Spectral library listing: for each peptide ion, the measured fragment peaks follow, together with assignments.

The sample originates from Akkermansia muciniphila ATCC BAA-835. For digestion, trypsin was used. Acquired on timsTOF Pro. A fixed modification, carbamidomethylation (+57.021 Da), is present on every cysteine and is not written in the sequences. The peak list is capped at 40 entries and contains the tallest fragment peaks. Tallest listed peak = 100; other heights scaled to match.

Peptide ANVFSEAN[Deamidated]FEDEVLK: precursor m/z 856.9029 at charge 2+
257.158	7	a3
285.155	49	b3
341.183	12	?
387.202	11	?
404.231	11	a4
420.182	7	?
432.223	38	b4
435.184	7	FSEA internal
463.219	7	VFSE internal
483.217	5	?
488.248	7	?
488.307	5	y4
501.229	16	?
519.252	22	b5
603.333	12	y5
613.266	8	?
613.808	9	?
630.288	16	b6-H2O
648.293	23	b6
654.301	6	?
673.313	9	?
684.338	16	?
702.304	14	b7-NH3
714.828	15	y12²⁺
715.326	16	y12²⁺ M+1
719.329	31	b7
732.374	24	y6
764.357	21	y13²⁺
765.867	6	?
879.448	7	y7
981.426	6	b9
994.468	37	y8
1065.507	39	y9
1281.591	19	y11
1509.708	7	y13-H2O
1641.758	5	y14
1694.783	22	?
1711.721	10	?
1712.801	100	prec
1714.868	8	?
Assignment confidence: high, 99%

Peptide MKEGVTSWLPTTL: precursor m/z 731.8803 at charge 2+
213.088	6	?
233.150	6	y2
282.146	7	?
387.203	3	SWL internal
395.227	8	?
413.236	7	y4-H2O
431.249	100	y4
446.220	8	?
517.283	10	a5
540.510	3	?
544.333	10	y5
545.272	13	b5
556.275	11	b10-H2O²⁺
565.787	4	?
567.785	5	?
573.335	5	?
599.292	3	?
609.795	4	?
643.340	4	?
644.312	5	?
644.331	5	?
646.317	15	b6
648.331	4	?
648.817	6	?
657.323	11	b12-H2O²⁺
658.347	4	?
705.364	6	?
773.373	8	?
775.380	4	?
901.438	16	b8-H2O
919.434	11	b8
1014.514	8	b9-H2O
1032.516	61	b9
1212.609	10	b11-H2O
1232.614	12	?
1313.640	15	b12-H2O
1331.668	6	b12
1426.739	17	?
1443.741	15	?
1462.760	71	prec
Assignment confidence: high, 99%

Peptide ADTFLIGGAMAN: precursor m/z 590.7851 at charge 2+
270.105	9	b3-H2O
288.121	11	b3
300.158	12	?
300.170	9	?
317.127	28	y3-H2O
335.137	11	y3
346.142	9	?
360.170	14	?
388.164	38	y4-H2O
389.182	13	?
407.195	24	?
417.176	20	b4-H2O
430.212	24	?
435.183	26	b4
473.242	9	?
485.238	9	?
501.246	45	?
520.215	100	y6
520.251	16	?
520.275	19	a5
530.255	22	b5-H2O
548.270	77	b5
581.307	12	?
616.335	9	?
619.304	11	?
633.288	13	?
633.300	36	y7
633.359	13	a6
642.347	16	?
661.349	9	b6
662.361	11	?
718.386	8	b7
733.340	12	?
775.389	21	b8
828.420	10	b9-H2O
846.432	18	b9
853.482	11	?
881.406	23	?
959.532	8	?
1180.555	30	prec
Assignment confidence: high, 99%